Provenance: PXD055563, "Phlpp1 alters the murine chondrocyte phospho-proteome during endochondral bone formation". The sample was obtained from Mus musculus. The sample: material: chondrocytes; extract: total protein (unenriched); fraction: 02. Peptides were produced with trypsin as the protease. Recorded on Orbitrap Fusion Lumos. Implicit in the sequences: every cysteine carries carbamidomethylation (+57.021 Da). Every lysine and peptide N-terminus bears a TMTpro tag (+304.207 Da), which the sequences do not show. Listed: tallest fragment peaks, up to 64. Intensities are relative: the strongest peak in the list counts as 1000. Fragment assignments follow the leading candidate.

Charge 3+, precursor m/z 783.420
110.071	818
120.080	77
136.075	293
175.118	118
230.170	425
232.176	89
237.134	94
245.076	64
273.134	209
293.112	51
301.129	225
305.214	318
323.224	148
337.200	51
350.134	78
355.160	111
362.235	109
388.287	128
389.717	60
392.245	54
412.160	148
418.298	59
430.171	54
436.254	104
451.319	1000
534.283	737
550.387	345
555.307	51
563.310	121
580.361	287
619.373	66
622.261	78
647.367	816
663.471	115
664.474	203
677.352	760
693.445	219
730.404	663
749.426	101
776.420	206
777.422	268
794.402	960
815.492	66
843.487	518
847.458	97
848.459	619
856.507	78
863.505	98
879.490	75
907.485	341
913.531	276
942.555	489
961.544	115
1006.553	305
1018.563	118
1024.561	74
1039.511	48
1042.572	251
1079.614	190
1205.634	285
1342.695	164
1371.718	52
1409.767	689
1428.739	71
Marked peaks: y1 (451.319); y2 (580.361); y3 (693.445); y4 (856.507); y5 (913.531); y6 (1042.572); y7 (1205.634); y8 (1342.695); b1 (362.235); b3 (534.283); b4 (647.367); b5 (794.402); b6 (907.485); b7 (1006.553); y6-H2O (1024.561); b5-CH4SO (730.404); b6-CH4SO (843.487); b7-CH4SO (942.555); b8-CH4SO (1079.614); b8-H2O 2+ (563.310); b10-CH4SO (1371.718); b11-CH4SO (1428.739); a4 (619.373); a6 (879.490); p-H2O 3+ (777.422); internal-VH (237.134); internal-HY-CO (273.134); internal-YE (293.112); internal-HY (301.129); internal-YEG (350.134); internal-HYE-H2O (412.160); internal-HYE (430.171); imm(H) (110.071); imm(Y) (136.075); intact tag (305.214)
Best candidate: GGDLM[Oxidation]LVHYEGYLEK
Match confidence: 99%
Modified residues: oxidation on M5 | Theoretical neutral mass: 2347.2379 Da | Intensity explained: 67% | Cleavages seen: 13 of 14 | Protein: Peptidyl-prolyl cis-trans isomerase FKBP14 (Fkbp14, P59024) | Measured neutral mass: 2347.238 Da | Order not fixed by the main ion series: G2-D3